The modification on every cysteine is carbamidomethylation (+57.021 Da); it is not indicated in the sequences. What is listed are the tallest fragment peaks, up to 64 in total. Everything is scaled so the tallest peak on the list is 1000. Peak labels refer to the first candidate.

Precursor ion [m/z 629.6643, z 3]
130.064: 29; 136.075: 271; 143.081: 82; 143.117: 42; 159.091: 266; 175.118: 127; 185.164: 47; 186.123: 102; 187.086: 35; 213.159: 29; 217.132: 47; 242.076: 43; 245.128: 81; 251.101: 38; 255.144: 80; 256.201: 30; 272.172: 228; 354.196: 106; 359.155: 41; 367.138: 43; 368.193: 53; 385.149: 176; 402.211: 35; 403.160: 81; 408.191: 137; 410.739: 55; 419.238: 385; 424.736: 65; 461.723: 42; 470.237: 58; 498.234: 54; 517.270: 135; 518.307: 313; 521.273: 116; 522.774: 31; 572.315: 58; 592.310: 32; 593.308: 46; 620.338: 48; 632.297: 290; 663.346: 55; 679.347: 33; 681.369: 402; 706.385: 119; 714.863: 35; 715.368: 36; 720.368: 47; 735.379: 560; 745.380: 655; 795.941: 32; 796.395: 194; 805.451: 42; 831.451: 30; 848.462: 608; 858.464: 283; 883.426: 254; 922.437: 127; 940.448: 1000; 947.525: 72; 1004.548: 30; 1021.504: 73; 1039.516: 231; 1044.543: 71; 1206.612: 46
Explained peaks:
175.118 → y(1)+ +R
272.172 → y(2)+ +P
419.238 → y(3)+ +F
518.307 → y(4)+ +V
681.369 → y(5)+ +Y
796.395 → y(6)+ +D
883.426 → y(7)+ +S
940.448 → y(8)+ +G
1039.516 → y(9)+ +V
143.081 → b(2)+ +AA
572.315 → b(6)+
735.379 → b(7)+ +Y
368.193 → b(7)++
848.462 → b(8)+ +L
424.736 → b(8)++
947.525 → b(9)+ +V
1004.548 → b(10)+ +G
1206.612 → b(12)+ +SD
255.144 → y(2)-NH3+
402.211 → y(3)-NH3+
922.437 → y(8)-H2O+
461.723 → y(8)-H2O++
1021.504 → y(9)-H2O+
185.164 → int(LV-CO)
186.123 → int(GK)
213.159 → int(LV)
217.132 → int(PF-CO)
245.128 → int(PF)
359.155 → int(VGSD)
408.191 → int(PFY)
521.273 → int(PFYL)
620.338 → int(PFYLV)
136.075 → immonium Y
Peptide: AAGKPFYLVGSDYVFPR
Conf.: confident, 99%
Modified residues: none; Monoisotopic mass: 1885.9727 Da; Explained intensity: 66%; Cleavages seen: 12 of 16; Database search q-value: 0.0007; Precursor neutral mass: 1885.971 Da; Termini: one end was not made by the enzyme; Residues whose order the peaks leave open: G3-F6

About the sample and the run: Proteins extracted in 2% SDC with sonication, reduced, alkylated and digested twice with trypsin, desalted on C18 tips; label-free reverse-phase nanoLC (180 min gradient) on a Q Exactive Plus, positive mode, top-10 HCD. Recorded for this sample: organism: Synechococcus; treatment: cyanophage infection. Proteins were proteolysed with trypsin. Note that fragmentation was by HCD.